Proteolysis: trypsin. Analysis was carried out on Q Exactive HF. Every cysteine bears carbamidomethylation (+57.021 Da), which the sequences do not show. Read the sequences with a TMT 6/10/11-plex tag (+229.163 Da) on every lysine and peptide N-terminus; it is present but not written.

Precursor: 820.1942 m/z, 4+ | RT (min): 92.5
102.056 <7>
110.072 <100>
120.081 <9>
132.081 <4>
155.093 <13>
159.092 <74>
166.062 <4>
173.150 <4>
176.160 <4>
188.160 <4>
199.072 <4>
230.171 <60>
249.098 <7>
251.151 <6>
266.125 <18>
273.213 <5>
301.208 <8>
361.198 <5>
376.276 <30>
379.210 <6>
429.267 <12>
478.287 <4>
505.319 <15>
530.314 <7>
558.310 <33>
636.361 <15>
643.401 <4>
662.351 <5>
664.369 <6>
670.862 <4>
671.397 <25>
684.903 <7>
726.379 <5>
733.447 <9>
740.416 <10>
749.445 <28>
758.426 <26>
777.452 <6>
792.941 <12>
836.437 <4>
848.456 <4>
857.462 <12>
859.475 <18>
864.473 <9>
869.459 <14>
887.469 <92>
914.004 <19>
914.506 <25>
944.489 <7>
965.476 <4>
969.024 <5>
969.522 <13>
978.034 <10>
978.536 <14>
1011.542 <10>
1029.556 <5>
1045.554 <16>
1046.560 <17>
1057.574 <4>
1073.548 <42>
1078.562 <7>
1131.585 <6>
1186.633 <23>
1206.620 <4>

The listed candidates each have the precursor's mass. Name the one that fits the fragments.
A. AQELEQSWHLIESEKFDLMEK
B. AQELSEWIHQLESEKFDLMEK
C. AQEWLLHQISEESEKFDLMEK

B
Ion types: b and y; matched: 15 for A, 22 for B and 12 for C.

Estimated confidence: 0.99
Peak identities: 102.056 immonium E; 110.072 immonium H; 120.081 immonium F; 159.092 immonium W; 230.171 tag ion; 251.151 int(IH); 266.125 int(HQ); 273.213 a1; 301.208 b1; 376.276 y1; 379.210 int(IHQ); 429.267 b2; 505.319 y2; 530.314 a3; 558.310 b3; 636.361 y3; 643.401 a4; 662.351 b9²⁺; 671.397 b4; 684.903 y7²⁺; 726.379 b10²⁺; 733.447 int(KFDL); 740.416 b5-H2O; 749.445 y4; 758.426 b5; 792.941 y9²⁺; 848.456 y10-H2O²⁺; 857.462 y10²⁺; 859.475 a6; 864.473 y5; 869.459 b6-H2O; 887.469 b6; 914.004 y11²⁺; 914.506 y11²⁺ iso1; 969.024 y12-H2O²⁺; 969.522 y12-NH3²⁺; 978.034 y12²⁺; 978.536 y12²⁺ iso1; 1011.542 y6; 1045.554 a7; 1046.560 y13²⁺; 1073.548 b7; 1186.633 b8